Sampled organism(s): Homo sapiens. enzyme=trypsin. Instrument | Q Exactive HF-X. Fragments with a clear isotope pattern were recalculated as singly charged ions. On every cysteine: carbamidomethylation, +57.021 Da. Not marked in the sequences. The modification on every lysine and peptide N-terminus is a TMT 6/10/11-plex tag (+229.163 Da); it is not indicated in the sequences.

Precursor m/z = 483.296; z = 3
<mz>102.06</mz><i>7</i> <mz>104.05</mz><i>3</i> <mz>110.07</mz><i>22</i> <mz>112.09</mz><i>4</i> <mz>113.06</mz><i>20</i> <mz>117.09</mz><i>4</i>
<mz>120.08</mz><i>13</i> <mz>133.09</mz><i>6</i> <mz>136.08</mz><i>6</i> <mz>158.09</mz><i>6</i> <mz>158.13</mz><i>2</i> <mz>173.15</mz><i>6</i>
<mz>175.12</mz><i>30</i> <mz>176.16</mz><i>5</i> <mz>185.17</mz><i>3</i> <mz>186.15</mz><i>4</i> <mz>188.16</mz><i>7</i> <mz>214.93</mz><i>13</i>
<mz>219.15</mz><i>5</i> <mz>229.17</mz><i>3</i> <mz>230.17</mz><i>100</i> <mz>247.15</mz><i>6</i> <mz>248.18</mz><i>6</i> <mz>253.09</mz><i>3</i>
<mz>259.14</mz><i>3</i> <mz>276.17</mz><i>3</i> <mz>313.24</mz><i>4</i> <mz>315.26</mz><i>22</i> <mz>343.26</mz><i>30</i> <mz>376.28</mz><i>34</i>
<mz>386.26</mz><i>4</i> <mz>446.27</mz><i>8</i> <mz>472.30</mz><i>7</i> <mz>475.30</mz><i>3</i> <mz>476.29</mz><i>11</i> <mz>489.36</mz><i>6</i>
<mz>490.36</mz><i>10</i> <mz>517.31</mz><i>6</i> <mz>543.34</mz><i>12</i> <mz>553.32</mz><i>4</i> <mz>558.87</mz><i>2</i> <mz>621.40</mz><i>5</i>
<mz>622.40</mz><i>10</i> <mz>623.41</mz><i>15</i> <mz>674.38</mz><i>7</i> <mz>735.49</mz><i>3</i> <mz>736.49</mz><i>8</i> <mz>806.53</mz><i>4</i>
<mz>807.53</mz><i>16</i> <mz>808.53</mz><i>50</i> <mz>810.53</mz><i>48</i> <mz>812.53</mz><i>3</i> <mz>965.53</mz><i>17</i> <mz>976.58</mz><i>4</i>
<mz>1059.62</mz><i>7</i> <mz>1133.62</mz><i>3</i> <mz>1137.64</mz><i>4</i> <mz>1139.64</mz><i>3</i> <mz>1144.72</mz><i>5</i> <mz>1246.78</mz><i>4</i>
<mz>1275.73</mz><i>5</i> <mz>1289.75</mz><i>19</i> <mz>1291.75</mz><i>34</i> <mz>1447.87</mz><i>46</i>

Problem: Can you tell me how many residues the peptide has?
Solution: 8 residues.

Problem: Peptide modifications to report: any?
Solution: No, nothing to report.

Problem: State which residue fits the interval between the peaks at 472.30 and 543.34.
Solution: Observed 71.04, residue mass 71.04, matched to alanine (A).

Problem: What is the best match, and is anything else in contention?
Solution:
1. LEAMLKER (99%)

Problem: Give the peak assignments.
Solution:
102.06 → E immonium
104.05 → M immonium
112.09 → R-NH3 immonium
158.09 → y1-NH3
175.12 → y1
230.17 → intact tag
315.26 → a1
343.26 → b1
472.30 → b2
543.34 → b3
553.32 → y7^2
674.38 → b4
976.58 → y6
1144.72 → b6
1447.87 → parent

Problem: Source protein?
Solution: Kinectin (KTN1, Q86UP2), residues 945 to 952.

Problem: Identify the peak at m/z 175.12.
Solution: It is y1 at m/z 175.12: the last residue (R), charge 1+.